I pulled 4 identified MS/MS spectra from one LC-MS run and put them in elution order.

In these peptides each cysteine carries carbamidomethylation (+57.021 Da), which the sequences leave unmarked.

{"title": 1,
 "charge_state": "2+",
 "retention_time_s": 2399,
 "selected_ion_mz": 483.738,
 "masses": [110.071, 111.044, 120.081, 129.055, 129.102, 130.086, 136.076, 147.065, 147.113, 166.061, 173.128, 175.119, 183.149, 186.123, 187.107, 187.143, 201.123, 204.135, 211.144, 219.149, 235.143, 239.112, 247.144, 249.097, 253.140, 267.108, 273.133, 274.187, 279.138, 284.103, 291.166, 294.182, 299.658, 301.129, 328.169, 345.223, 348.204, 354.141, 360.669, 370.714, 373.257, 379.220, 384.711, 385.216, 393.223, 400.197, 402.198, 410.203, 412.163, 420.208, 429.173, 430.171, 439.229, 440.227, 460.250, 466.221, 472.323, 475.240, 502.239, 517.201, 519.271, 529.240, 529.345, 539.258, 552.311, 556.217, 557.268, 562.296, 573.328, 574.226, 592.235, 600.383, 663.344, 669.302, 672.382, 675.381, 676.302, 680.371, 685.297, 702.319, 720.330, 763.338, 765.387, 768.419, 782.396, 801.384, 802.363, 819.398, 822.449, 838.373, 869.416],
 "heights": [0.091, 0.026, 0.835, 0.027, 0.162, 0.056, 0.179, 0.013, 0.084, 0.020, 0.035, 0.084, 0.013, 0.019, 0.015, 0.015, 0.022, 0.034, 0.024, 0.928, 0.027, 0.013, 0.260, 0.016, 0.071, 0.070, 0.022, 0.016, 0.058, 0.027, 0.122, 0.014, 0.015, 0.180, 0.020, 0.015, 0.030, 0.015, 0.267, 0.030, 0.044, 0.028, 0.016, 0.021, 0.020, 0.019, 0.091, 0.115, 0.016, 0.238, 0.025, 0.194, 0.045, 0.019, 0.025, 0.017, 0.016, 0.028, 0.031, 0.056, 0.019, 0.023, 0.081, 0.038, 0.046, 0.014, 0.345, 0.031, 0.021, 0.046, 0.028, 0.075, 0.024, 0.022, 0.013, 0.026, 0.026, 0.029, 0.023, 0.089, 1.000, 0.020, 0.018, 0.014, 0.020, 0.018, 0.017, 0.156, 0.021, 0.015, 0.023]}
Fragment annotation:
147.113	y1
204.135	y2
291.166	y3
420.208	y4
557.268	y5
279.138	y5 2+
720.330	y6
360.669	y6 2+
819.398	y7
247.144	b2
410.203	b3
676.302	b5
763.338	b6
129.102	y1-H2O
130.086	y1-NH3
186.123	y2-H2O
187.107	y2-NH3
402.198	y4-H2O
539.258	y5-H2O
702.319	y6-H2O
801.384	y7-H2O
219.149	a2
239.112	int(HE-CO)
249.097	int(HE-H2O)
267.108	int(HE)
273.133	int(YH-CO)
301.129	int(YH)
354.141	int(HES)
400.197	int(VYH)
412.163	int(YHE-H2O)
430.171	int(YHE)
517.201	int(YHES)
529.240	int(VYHE)
110.071	Imm-H
120.081	Imm-F
136.076	Imm-Y
Best match: FVYHESGK (0.99)
Chemical formula: C45H63N11O13
Calculated monoisotopic mass: 965.4607 Da
Intensity explained: 80%
Taxon: Homo sapiens
Order taken from the database: none

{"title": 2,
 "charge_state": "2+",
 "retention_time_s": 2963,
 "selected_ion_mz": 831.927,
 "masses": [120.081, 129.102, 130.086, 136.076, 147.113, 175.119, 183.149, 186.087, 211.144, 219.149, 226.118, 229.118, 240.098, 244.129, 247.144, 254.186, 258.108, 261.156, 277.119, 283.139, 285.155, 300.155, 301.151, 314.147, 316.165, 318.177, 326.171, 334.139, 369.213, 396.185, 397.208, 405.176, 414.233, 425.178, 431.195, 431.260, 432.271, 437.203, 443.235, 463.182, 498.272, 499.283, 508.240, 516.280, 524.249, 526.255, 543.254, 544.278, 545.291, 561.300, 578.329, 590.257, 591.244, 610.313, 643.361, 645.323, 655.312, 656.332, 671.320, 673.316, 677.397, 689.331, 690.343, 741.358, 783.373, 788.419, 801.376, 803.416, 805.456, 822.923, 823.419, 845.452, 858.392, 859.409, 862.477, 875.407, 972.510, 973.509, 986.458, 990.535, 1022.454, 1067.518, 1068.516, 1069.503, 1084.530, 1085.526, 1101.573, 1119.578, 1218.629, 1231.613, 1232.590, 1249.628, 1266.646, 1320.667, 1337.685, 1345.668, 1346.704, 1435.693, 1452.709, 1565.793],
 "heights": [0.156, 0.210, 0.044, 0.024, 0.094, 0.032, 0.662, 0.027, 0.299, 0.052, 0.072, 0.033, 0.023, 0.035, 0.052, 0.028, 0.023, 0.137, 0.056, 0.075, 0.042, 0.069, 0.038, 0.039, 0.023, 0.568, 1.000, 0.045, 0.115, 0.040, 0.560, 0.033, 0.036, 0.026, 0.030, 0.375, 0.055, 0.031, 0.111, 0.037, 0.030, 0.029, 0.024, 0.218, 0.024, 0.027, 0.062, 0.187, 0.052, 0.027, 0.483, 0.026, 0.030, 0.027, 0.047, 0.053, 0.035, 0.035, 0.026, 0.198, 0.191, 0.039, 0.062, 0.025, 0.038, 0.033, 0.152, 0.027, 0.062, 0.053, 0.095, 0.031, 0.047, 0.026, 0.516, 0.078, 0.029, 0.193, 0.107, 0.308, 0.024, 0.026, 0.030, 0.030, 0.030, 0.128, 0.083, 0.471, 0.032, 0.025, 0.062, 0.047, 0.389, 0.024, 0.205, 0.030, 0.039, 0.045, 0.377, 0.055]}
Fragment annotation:
147.113	y1
261.156	y2
318.177	y3
431.260	y4
578.329	y5
677.397	y6
805.456	y7
862.477	y8
990.535	y9
1119.578	y10
1266.646	y11
1337.685	y12
1452.709	y13
1565.793	y14
211.144	b2
326.171	b3
397.208	b4
544.278	b5
673.316	b6
801.376	b7
858.392	b8
986.458	b9
1085.526	b10
1232.590	b11
1345.668	b12
129.102	y1-H2O
130.086	y1-NH3
244.129	y2-NH3
301.151	y3-NH3
414.233	y4-NH3
561.300	y5-NH3
845.452	y8-NH3
973.509	y9-NH3
1101.573	y10-H2O
1249.628	y11-NH3
1320.667	y12-NH3
1435.693	y13-NH3
655.312	b6-H2O
783.373	b7-H2O
1067.518	b10-H2O
183.149	a2
369.213	a4
516.280	a5
645.323	a6
822.923	precursor-H2O 2+
823.419	precursor-NH3 2+
186.087	int(QG)
219.149	int(VF-CO)
229.118	int(LD)
240.098	int(EQ-H2O)
247.144	int(VF)
258.108	int(EQ)
277.119	int(FE)
285.155	int(GQV)
300.155	int(LDA)
314.147	int(QGQ)
334.139	int(DAF)
405.176	int(FEQ)
463.182	int(DAFE)
120.081	Imm-F
1068.516	b10-H2O isotope
Best match: PLDAFEQGQVFLGNK (0.99)
Chemical formula: C76H115N19O23
Calculated monoisotopic mass: 1661.8413 Da
Intensity explained: 87%
Taxon: Homo sapiens
Order taken from the database: none

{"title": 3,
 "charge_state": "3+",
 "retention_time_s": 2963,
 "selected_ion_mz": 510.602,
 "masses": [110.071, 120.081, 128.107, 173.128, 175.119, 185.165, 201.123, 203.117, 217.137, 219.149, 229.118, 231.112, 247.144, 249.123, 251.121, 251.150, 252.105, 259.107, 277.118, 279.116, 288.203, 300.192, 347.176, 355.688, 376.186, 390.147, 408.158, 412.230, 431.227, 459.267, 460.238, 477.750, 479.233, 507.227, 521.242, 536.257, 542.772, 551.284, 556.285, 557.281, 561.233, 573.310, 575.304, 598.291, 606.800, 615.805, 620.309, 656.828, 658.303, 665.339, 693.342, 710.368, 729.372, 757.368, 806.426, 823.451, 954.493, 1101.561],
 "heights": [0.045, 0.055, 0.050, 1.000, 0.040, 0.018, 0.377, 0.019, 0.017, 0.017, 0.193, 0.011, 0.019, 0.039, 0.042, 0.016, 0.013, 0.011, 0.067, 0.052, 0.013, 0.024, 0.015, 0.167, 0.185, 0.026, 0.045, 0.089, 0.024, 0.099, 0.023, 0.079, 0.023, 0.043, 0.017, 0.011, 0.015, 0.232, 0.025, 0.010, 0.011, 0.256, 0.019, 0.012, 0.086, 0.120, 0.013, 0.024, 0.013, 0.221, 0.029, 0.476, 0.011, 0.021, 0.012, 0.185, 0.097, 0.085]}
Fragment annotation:
175.119	y1
288.203	y2
459.267	y4
573.310	y5
710.368	y6
355.688	y6 2+
823.451	y7
412.230	y7 2+
954.493	y8
477.750	y8 2+
1101.561	y9
551.284	y9 2+
615.805	y10 2+
665.339	y11 2+
201.123	b2
300.192	b3
556.285	y5-NH3
693.342	y6-NH3
347.176	y6-NH3 2+
806.426	y7-NH3
542.772	y9-NH3 2+
606.800	y10-H2O 2+
656.828	y11-NH3 2+
173.128	a2
229.118	int(VE)
249.123	int(EF-CO)
251.121	int(FM-CO)
251.150	int(IH)
259.107	int(EF-H2O)
277.118	int(EF)
279.116	int(FM)
376.186	int(VEF)
390.147	int(EFM-H2O)
408.158	int(EFM)
507.227	int(VEFM)
521.242	int(EFMI)
110.071	Imm-H
120.081	Imm-F
Best match: SIVEFMIHNGNLR (0.99)
Chemical formula: C67H108N20O19S
Calculated monoisotopic mass: 1528.7820 Da
Intensity explained: 93%
Taxon: Homo sapiens
Order taken from the database: S1-I2, G10-N11

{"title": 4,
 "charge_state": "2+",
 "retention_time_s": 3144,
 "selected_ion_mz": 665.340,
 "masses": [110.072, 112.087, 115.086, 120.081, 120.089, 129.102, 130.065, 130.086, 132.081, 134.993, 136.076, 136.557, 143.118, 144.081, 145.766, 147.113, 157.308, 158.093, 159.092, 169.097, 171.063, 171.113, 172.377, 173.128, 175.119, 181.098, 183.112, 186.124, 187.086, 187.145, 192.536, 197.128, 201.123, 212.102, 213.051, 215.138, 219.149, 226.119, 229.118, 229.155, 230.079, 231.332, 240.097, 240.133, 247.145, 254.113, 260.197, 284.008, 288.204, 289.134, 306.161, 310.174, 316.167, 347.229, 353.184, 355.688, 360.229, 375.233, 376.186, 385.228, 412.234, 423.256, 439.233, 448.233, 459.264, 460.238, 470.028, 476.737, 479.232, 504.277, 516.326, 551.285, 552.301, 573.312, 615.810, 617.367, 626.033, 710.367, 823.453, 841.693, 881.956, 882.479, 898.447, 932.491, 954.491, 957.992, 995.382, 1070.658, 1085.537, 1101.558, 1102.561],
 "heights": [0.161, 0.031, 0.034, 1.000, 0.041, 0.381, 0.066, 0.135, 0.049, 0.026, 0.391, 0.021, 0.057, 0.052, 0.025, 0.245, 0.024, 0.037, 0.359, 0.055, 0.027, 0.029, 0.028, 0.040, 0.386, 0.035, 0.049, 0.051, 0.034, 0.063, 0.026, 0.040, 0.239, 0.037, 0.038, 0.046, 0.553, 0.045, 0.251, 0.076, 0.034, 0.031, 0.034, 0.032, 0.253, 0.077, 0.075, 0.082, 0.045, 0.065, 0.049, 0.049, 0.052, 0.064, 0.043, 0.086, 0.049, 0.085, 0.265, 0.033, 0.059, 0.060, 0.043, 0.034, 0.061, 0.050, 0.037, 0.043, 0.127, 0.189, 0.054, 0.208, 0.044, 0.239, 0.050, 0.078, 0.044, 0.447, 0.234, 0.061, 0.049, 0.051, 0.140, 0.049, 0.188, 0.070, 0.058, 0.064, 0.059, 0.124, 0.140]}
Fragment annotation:
175.119	y1
288.204	y2
459.264	y4
573.312	y5
710.367	y6
355.688	y6 2+
823.453	y7
412.234	y7 2+
954.491	y8
1101.558	y9
551.285	y9 2+
615.810	y10 2+
229.118	b2
376.186	b3
158.093	y1-NH3
201.123	a2
110.072	Imm-H
112.087	Imm-R-NH3
120.081	Imm-F
1102.561	y9 isotope
Best match: VEFMIHNGNLR (0.99)
Chemical formula: C58H92N18O16S
Calculated monoisotopic mass: 1328.6659 Da
Intensity explained: 43%
Taxon: Homo sapiens
Order taken from the database: G8-N9

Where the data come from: The sample analysed here came from Homo sapiens. Fragment ions were generated by HCD.